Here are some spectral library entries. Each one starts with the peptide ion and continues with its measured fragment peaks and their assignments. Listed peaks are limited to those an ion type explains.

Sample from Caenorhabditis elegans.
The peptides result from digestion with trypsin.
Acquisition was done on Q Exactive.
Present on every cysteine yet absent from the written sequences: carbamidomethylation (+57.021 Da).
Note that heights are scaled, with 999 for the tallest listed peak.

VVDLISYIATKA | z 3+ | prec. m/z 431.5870
136.076 : 999 [Y immonium]
390.234 : 668 [y4]
314.172 : 493 [b3]
218.150 : 374 [y2]
201.124 : 335 [y2-17]
319.196 : 284 [y3]
503.319 : 227 [y5]
427.254 : 149 [b4]
399.258 : 111 [a4]
342.201 : 109 [int. DLI]
Reliability: 99%

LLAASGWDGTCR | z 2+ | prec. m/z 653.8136
199.180 : 999 [a2]
227.175 : 758 [b2]
938.370 : 682 [y8]
1080.455 : 606 [y10]
493.217 : 449 [y4]
298.212 : 429 [b3]
175.118 : 406 [y1]
1009.403 : 391 [y9]
851.340 : 367 [y7]
608.247 : 292 [y5]
460.687 : 79 [y8-18^2]
Reliability: 99%